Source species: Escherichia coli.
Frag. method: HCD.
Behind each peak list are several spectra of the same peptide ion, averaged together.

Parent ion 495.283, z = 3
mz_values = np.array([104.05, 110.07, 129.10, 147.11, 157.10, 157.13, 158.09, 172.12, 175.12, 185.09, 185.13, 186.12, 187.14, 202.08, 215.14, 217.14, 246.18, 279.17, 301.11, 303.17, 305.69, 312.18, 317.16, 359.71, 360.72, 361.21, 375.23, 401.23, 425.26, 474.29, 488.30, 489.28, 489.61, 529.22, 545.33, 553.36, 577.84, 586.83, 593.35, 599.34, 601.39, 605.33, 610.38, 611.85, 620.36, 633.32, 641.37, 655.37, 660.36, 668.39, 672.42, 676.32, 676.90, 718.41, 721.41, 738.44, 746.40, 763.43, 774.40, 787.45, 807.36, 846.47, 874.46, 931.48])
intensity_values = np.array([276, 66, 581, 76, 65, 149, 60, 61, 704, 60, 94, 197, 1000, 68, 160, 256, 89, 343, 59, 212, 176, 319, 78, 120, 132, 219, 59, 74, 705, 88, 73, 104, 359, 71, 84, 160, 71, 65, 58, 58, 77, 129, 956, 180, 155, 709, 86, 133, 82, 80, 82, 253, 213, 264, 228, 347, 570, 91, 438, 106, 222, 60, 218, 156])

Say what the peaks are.
M immonium	104.05
H immonium	110.07
y1-NH3	158.09
y1	175.12
int(GK)	186.12
a2	217.14
y5(2+)	305.69
y2	312.18
b5(2+)	317.16
y6-NH3(2+)	361.21
b3	401.23
y3	425.26
precursor-H2O(3+)	489.28
precursor-NH3(3+)	489.61
y4	553.36
b10-H2O(2+)	577.84
b10(2+)	586.83
y5-NH3	593.35
a5	605.33
y5	610.38
y10-NH3(2+)	611.85
y10(2+)	620.36
b5	633.32
b11(2+)	655.37
y11-NH3(2+)	668.39
y11(2+)	676.90
a6	718.41
y6-NH3	721.41
y6	738.44
b6	746.40
a7	846.47
b7	874.46
b8	931.48

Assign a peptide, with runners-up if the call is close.
1. MIRTMLQGKLHR (confidence 0.99)

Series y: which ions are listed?
y1, y2, y3, y4, y5, y6, y10 and y11.

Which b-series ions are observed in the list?
b3, b5, b6, b7, b8, b10 and b11.

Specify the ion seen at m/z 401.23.
m/z 401.23, ion b3, the first 3 residues (MIR), charge 1+.